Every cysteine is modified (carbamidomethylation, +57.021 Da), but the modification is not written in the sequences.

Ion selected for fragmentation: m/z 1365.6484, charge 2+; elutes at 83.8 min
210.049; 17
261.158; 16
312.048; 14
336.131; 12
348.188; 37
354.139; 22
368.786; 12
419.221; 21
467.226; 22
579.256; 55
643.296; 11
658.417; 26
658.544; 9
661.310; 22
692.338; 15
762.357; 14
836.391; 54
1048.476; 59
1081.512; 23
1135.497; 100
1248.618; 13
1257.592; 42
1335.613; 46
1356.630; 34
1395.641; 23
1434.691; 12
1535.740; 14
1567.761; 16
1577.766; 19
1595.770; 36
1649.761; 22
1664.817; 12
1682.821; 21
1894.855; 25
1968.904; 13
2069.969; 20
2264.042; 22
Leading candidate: TN(deam)HIGHTGYVNTVTVSPDGSLCASGGK
Confidence in the match: strong, 95%
PTMs: deamidation on N2
Chemical formula: C114H180N34O42S
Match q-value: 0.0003
Species: Caenorhabditis elegans
Measured neutral mass: 2729.282 Da
Identified fragments: y12 at 1135.497 | y11 at 1048.476 | y6 at 579.256 | y9 at 836.391 | y14 at 1335.613 | y25^2 at 1257.592 | y4 at 348.188 | b15 at 1595.770 | precursor-18^2 at 1356.630 | y19-17 at 1894.855 | b13 at 1395.641 | b10 at 1081.512 | y17 at 1649.761 | b3 at 354.139 | y23 at 2264.042 | b4 at 467.226 | b6 at 661.310 | b16 at 1682.821 | y5 at 419.221 | y21 at 2069.969 | b15-18 at 1577.766 | y3 at 261.158 | y7 at 692.338 | y16 at 1535.740 | b7 at 762.357 | y20 at 1968.904 | y25-18^2 at 1248.618 | y15 at 1434.691 | b16-18 at 1664.817 | b3-18 at 336.131 | b6-18 at 643.296

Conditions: Species in the dataset: Caenorhabditis elegans and Homo sapiens. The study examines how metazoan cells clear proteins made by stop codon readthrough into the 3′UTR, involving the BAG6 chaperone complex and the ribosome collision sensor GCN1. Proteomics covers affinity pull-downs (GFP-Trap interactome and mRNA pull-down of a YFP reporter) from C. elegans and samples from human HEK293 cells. The protein sample was treated with trypsin for digestion. Acquisition: HCD on Q Exactive HF.